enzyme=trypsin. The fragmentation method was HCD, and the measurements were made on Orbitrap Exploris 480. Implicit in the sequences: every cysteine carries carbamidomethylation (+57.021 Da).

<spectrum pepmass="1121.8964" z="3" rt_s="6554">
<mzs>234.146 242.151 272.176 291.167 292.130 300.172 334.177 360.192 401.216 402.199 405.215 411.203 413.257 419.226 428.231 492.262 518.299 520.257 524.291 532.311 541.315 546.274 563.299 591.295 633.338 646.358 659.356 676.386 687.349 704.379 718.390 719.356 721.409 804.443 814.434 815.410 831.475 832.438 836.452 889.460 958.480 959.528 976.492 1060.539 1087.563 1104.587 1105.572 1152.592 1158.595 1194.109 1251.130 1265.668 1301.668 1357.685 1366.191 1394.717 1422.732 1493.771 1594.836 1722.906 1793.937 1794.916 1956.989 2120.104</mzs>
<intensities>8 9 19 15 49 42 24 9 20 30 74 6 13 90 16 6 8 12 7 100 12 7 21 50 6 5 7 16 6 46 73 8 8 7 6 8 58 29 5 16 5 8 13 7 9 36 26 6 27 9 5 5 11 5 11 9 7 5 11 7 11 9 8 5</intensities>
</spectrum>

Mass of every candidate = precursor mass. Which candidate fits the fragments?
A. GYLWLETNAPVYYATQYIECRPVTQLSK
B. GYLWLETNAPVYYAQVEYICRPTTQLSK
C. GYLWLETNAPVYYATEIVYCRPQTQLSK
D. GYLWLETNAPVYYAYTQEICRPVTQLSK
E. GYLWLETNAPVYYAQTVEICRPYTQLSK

The peptide is GYLWLETNAPVYYAQTVEICRPYTQLSK (E).

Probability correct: 99%
Interpreted peaks: y19++ 1158.595 | b3 334.177 | b4 520.257 | y15 1793.937 | y23++ 1366.191 | y13 1594.836 | y22++ 1301.668 | y20++ 1194.109 | y11 1394.717 | y16 1956.989 | y2 234.146 | y14 1722.906 | y24++ 1422.732 | y17++ 1060.539 | y9 1152.592 | b5 633.338 | a4 492.262 | y12 1493.771 | y21++ 1251.130 | y10 1265.668 | y7 836.452 | y23-NH3++ 1357.685